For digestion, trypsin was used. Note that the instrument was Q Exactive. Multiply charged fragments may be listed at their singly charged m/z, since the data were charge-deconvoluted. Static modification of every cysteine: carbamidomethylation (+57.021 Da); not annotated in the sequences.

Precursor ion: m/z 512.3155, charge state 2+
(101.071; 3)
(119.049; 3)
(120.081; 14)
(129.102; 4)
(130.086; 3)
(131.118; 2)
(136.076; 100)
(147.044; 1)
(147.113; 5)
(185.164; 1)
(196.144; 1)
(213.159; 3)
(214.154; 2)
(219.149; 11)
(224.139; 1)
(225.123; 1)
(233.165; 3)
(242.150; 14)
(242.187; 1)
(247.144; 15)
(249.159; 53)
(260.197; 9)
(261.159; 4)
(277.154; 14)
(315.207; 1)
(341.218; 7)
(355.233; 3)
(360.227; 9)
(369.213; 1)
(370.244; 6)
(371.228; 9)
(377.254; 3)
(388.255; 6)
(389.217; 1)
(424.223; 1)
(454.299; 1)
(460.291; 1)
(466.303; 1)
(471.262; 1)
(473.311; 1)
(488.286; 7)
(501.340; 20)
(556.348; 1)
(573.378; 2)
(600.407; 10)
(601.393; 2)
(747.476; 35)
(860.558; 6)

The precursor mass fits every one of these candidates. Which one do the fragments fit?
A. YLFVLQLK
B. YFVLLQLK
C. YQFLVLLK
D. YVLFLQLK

Answer: A
Ion types: b and y; matched: 9 for A, 5 for B, 3 for C and 5 for D.

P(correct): 99%
Fragment ions: Imm-Q (101.071) | Imm-F (120.081) | y1-H2O (129.102) | y1-NH3 (130.086) | Imm-Y (136.076) | y1 (147.113) | internal VL-CO (185.164) | internal VL (213.159) | internal LQ-CO (214.154) | internal FV-CO (219.149) | internal LF-CO (233.165) | internal LQ (242.150) | y2-H2O (242.187) | internal FV (247.144) | a2 (249.159) | y2 (260.197) | internal LF (261.159) | b2 (277.154) | internal VLQ (341.218) | internal LQL (355.233) | internal LFV (360.227) | y3-H2O (370.244) | y3-NH3 (371.228) | y3 (388.255) | b3 (424.223) | internal VLQL (454.299) | internal LFVL (473.311) | internal FVLQ (488.286) | y4 (501.340) | y5 (600.407) | y6 (747.476) | y7 (860.558)